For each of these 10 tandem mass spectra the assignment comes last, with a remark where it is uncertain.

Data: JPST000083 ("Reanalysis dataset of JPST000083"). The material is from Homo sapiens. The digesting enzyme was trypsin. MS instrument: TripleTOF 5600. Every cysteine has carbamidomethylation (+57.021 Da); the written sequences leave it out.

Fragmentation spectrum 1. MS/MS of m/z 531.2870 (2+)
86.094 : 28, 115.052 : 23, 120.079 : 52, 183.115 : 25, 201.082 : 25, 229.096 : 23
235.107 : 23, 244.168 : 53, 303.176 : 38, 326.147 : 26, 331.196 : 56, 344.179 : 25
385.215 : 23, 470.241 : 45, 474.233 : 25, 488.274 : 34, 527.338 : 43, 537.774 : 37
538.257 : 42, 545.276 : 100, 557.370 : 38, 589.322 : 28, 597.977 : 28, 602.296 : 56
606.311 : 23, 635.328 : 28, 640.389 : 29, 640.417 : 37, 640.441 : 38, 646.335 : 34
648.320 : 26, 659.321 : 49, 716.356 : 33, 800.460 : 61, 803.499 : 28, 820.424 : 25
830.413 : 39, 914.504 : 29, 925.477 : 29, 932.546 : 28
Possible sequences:
1. FNDQLISPK - 0.99
Intensity explained: 13%
Annotation: {"244.168": "y2+", "557.370": "y5+", "800.460": "y7+", "914.504": "y8+"}

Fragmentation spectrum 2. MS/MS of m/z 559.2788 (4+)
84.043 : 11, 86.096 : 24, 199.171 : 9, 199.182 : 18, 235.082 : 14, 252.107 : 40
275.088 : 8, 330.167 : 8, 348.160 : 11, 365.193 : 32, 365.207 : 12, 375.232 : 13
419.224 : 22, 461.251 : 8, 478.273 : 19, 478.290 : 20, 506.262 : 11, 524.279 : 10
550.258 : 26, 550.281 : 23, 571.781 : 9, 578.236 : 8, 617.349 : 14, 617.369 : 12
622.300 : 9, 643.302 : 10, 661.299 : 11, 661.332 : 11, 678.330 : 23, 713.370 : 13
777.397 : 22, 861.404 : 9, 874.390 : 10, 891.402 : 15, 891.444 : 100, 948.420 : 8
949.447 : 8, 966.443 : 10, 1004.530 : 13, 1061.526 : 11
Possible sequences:
1. NHILPPMDHSTISLQMGTNK - 0.90
Intensity explained: 41%
Annotation: {"84.043": "Imm-Q-NH3", "86.096": "Imm-L/I", "235.082": "b2-NH3+", "252.107": "b2+", "348.160": "b3-NH3+", "365.193": "b3+", "419.224": "y4+", "461.251": "b4-NH3+", "478.273": "b4+", "550.258": "y5+", "571.781": "b10++", "578.236": "int(PPMDH)", "622.300": "b11++", "661.299": "y6-NH3+", "678.330": "y6+", "861.404": "y8-NH3+"}

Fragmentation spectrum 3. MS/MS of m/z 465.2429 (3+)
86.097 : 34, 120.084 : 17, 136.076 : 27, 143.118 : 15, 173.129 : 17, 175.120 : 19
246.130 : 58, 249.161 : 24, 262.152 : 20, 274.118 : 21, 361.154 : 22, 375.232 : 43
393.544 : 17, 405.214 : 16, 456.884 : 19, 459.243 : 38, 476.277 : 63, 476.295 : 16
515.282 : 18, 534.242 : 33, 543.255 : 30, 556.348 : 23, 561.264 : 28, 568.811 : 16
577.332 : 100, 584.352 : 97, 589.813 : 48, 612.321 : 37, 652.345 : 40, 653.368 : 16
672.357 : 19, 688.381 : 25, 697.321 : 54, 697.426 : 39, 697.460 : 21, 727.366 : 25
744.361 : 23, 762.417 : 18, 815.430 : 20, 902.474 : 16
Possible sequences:
1. CLSLSAGQTTLSR - 0.99
Intensity explained: 43%
Annotation: {"86.097": "Imm-L/I", "175.120": "y1+", "246.130": "a2+", "262.152": "y2+", "274.118": "b2+", "361.154": "b3+", "375.232": "y3+", "459.243": "p-H2O+++", "476.277": "y4+", "543.255": "b5-H2O+", "561.264": "b5+", "577.332": "y5+", "762.417": "y7+", "815.430": "y8-H2O+", "902.474": "y9-H2O+"}

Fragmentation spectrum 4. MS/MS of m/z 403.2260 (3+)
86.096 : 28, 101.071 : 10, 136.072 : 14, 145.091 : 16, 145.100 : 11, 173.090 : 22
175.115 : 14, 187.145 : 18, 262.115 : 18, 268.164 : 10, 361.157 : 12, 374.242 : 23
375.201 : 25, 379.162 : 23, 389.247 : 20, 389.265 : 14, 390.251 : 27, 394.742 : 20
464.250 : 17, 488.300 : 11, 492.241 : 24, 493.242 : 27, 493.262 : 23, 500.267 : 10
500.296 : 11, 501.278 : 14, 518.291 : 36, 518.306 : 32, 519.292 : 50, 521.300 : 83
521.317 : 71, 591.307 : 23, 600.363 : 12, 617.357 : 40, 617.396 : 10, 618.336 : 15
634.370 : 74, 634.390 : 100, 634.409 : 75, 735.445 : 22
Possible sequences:
1. YSQLVVETIR - 0.99
Intensity explained: 21%
Annotation: {"86.096": "Imm-L/I", "101.071": "Imm-Q", "136.072": "Imm-Y", "175.115": "y1+", "379.162": "b3+", "389.247": "y3+", "492.241": "b4+", "518.291": "y4+", "591.307": "b5+", "617.357": "y5+"}

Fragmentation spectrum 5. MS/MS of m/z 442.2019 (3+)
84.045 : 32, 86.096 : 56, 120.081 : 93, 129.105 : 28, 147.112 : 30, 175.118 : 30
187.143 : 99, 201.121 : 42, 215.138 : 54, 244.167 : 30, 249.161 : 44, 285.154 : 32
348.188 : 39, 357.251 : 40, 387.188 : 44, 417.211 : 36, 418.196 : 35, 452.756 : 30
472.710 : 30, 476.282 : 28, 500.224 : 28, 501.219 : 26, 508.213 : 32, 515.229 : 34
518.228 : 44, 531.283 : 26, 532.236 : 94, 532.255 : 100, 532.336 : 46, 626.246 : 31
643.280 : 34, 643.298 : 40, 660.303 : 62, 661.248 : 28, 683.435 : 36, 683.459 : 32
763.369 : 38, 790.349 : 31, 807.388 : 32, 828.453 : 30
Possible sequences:
1. TIGDMFQNQDR - 0.99
Intensity explained: 48%
Annotation: {"84.045": "Imm-Q-NH3", "86.096": "Imm-L/I", "120.081": "Imm-F", "175.118": "y1+", "187.143": "a2+", "215.138": "b2+", "244.167": "a3+", "387.188": "b4+", "500.224": "b5-H2O+", "515.229": "y4-NH3+", "518.228": "b5+", "532.255": "y4+", "643.280": "y5-NH3+", "660.303": "y5+", "790.349": "y6-NH3+", "807.388": "y6+"}

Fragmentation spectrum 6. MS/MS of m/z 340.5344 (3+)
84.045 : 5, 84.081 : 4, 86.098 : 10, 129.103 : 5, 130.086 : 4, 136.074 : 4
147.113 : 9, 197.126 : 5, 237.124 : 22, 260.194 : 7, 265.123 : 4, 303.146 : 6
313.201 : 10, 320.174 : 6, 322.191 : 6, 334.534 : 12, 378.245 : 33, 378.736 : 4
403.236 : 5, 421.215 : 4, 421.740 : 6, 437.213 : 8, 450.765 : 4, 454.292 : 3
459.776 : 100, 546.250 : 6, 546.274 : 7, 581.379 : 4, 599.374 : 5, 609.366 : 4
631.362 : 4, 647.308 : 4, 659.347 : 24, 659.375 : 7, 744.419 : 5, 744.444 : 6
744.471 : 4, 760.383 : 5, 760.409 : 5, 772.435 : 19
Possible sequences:
1. TYRPELIK - 0.99
Intensity explained: 61%
Annotation: {"84.045": "Imm-E-H2O", "84.081": "Imm-K-NH3", "86.098": "Imm-L/I", "129.103": "y1-H2O+", "130.086": "y1-NH3+", "136.074": "Imm-Y", "147.113": "y1+", "237.124": "a2+", "260.194": "y2+", "265.123": "b2+", "334.534": "p-H2O+++", "378.245": "y6++", "421.215": "b3+", "450.765": "y7-H2O++", "459.776": "y7++", "599.374": "y5+", "647.308": "b5+", "760.409": "b6+"}

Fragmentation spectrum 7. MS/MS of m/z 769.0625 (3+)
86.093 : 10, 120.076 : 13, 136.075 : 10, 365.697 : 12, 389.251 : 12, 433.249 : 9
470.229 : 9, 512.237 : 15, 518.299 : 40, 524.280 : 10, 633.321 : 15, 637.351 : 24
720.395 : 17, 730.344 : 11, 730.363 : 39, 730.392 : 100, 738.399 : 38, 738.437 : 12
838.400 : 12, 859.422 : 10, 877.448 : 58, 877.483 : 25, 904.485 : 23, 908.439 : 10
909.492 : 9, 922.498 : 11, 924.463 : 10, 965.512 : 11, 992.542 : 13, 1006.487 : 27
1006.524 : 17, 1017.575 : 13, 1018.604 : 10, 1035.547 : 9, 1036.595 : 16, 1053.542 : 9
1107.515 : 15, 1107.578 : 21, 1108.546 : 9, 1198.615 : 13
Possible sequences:
1. LLCHLTPSIYTEFPDETLR - 0.99
Intensity explained: 52%
Annotation: {"136.075": "Imm-Y", "365.697": "y6++", "389.251": "y3+", "518.299": "y4+", "633.321": "y5+", "637.351": "b5+", "720.395": "b6-H2O+", "730.363": "y6+", "738.399": "b6+", "859.422": "y7-H2O+", "877.448": "y7+", "904.485": "b8-H2O+", "922.498": "b8+", "1006.487": "y8+", "1017.575": "b9-H2O+", "1035.547": "b9+", "1107.515": "y9+", "1198.615": "b10+"}

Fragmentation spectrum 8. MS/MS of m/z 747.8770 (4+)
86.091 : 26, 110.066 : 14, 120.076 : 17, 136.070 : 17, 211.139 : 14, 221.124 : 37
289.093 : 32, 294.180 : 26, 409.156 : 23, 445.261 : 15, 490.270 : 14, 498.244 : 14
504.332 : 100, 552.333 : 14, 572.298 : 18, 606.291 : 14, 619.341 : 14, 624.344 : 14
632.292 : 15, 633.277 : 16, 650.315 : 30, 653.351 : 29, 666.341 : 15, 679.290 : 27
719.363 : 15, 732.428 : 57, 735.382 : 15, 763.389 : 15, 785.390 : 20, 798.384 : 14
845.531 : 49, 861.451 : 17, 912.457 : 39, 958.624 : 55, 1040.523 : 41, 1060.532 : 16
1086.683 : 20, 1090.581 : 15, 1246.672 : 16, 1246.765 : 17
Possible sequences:
1. LTEDLFNQVPGIHCNPLQGAMYAFPR - 0.60
Annotation: {"490.270": "y4+", "572.298": "b5+", "653.351": "y5+", "719.363": "b6+", "912.457": "y8+", "1040.523": "y9+", "1060.532": "b9+"}

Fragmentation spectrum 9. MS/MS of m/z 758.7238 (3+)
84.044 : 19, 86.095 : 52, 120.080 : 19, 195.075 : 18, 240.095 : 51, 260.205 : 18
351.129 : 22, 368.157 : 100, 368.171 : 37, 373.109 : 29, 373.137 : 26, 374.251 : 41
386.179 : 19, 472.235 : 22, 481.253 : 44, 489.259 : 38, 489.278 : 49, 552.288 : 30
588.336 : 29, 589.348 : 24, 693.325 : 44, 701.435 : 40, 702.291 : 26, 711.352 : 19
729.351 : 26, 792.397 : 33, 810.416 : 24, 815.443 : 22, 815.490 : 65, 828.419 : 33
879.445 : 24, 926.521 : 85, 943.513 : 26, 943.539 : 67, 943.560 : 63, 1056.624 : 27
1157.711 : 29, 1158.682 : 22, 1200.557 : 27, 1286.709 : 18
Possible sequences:
1. EQQIETVCETIQNLVDNIK - 0.90
Intensity explained: 53%
Annotation: {"86.095": "Imm-L/I", "240.095": "b2-H2O+", "260.205": "y2+", "368.157": "b3-H2O+", "374.251": "y3+", "472.235": "y4-NH3+", "481.253": "b4-H2O+", "489.259": "y4+", "588.336": "y5+", "701.435": "y6+", "711.352": "b6-H2O+", "729.351": "b6+", "810.416": "b7-H2O+", "828.419": "b7+", "879.445": "y15-H2O++", "926.521": "y8-NH3+", "943.513": "y8+", "1056.624": "y9+", "1200.557": "b10-H2O+", "1286.709": "y11+"}

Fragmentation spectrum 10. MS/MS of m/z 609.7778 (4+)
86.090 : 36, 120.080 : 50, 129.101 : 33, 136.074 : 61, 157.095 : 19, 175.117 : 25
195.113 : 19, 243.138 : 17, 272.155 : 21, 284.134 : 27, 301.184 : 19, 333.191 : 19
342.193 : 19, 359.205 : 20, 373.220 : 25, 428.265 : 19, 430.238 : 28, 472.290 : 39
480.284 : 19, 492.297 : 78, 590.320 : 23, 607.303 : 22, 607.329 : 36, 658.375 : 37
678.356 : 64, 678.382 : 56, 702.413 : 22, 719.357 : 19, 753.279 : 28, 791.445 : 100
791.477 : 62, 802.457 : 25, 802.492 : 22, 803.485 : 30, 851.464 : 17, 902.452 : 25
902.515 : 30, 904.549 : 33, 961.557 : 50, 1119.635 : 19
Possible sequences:
1. YCWENFVYNDNEPFKPWK - 0.90
Intensity explained: 20%
Annotation: {"120.080": "Imm-F", "129.101": "y1-H2O+", "136.074": "Imm-Y", "333.191": "y2+", "430.238": "y3+", "719.357": "y11++", "753.279": "b5+", "802.457": "y6+"}